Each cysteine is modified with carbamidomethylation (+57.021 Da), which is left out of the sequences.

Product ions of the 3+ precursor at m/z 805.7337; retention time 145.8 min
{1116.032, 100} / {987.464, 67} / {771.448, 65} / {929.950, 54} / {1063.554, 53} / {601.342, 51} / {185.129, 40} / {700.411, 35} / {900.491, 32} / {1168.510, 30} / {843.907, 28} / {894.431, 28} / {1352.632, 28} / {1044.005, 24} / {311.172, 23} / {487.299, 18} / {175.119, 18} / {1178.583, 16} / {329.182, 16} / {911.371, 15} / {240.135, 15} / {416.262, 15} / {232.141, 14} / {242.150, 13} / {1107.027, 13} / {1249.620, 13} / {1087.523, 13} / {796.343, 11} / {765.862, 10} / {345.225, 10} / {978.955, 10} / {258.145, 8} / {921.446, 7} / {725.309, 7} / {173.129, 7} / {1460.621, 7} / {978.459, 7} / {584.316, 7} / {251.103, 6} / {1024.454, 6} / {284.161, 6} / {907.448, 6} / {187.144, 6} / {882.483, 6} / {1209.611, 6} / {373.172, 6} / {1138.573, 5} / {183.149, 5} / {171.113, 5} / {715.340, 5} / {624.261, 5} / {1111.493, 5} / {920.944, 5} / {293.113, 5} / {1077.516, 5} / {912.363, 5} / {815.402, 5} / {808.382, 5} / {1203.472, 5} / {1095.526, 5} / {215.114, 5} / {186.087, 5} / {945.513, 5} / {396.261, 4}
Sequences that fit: no reliable match

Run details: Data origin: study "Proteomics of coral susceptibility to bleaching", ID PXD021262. Conditions of this sample: organism: Montipora capitata; material: coral tissue and skeletal matrix. Digestion protease: trypsin. Instrument = Q Exactive; fragmentation = HCD.